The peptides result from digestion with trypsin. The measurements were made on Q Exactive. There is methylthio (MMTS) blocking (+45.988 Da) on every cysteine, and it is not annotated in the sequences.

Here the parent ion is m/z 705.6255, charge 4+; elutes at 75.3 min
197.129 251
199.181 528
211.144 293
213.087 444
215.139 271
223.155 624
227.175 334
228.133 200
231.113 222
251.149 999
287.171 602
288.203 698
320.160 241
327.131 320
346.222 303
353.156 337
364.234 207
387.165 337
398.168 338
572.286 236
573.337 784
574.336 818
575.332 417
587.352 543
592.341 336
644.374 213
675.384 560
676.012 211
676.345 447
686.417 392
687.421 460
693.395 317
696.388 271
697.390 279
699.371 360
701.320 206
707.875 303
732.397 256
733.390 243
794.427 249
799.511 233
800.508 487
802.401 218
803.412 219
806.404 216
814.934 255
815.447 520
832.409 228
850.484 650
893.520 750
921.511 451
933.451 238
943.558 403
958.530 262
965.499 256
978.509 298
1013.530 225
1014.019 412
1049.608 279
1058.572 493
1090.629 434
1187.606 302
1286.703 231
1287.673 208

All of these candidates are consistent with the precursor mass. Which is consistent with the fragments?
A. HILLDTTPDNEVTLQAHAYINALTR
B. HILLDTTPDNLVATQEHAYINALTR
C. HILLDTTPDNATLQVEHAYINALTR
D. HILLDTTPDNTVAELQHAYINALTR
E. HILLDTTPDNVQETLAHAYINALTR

(C)

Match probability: 0.99
Peak identities: a(2) = 223.155 | b(2) = 251.149 | PDN internal = 327.131 | b(3)-18 = 346.222 | b(3) = 364.234 | PDNA internal = 398.168 | y(5) = 574.336 | b(5) = 592.341 | b(6)-18 = 675.384 | y(18)^3 = 676.012 | y(18)^3 iso1 = 676.345 | y(6) = 687.421 | b(6) = 693.395 | y(12)-17^2 = 699.371 | y(12)^2 = 707.875 | b(7) = 794.427 | y(14)^2 = 814.934 | y(7) = 850.484 | y(8) = 921.511 | y(18)^2 = 1013.530 | y(9) = 1058.572 | y(10) = 1187.606 | y(11) = 1286.703